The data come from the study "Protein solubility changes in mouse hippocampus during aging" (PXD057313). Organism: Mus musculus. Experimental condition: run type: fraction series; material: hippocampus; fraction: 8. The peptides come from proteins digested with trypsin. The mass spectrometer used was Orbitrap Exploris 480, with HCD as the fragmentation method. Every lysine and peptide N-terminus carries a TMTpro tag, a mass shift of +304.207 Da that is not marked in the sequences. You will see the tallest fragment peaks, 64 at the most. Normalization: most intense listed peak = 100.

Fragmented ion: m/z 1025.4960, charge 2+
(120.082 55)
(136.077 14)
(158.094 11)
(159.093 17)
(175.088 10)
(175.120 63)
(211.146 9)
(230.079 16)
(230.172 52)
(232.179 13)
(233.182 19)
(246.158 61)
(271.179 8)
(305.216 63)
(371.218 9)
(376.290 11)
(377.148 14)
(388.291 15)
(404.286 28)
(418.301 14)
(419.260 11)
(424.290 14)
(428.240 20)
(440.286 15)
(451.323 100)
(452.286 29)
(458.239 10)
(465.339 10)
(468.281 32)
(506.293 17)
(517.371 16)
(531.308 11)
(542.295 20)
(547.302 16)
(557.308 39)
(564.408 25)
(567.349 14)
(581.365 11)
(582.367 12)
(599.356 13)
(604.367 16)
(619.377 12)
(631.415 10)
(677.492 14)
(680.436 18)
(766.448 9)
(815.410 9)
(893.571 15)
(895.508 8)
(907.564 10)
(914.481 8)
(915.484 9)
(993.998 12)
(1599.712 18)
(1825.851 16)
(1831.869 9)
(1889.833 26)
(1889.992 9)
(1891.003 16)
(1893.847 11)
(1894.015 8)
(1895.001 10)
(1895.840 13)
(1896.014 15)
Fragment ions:
120.08 imm F
158.09 y1-NH3
159.09 imm W
175.12 y1
271.18 y2-NH3
305.22 tag ion
424.29 a1
452.29 b1
531.31 y4
599.36 b2
914.48 b4
915.48 b4 isotope
Peptide call: FFWEM(+15.99)AEEEGWIR (strong)
Formula: C90[13C]7H133N19[15N]2O26S | Precursor mass error: +7.2 ppm | Matched intensity: 24% | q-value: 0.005 | Protein: Spectrin beta chain, non-erythrocytic 1 (Sptbn1, Q62261) | Location: 643-655 | Organism: Mus musculus | Precursor neutral mass: 2048.977 Da | Order not shown by the fragments: W3-E4, M5-E9, G10-I12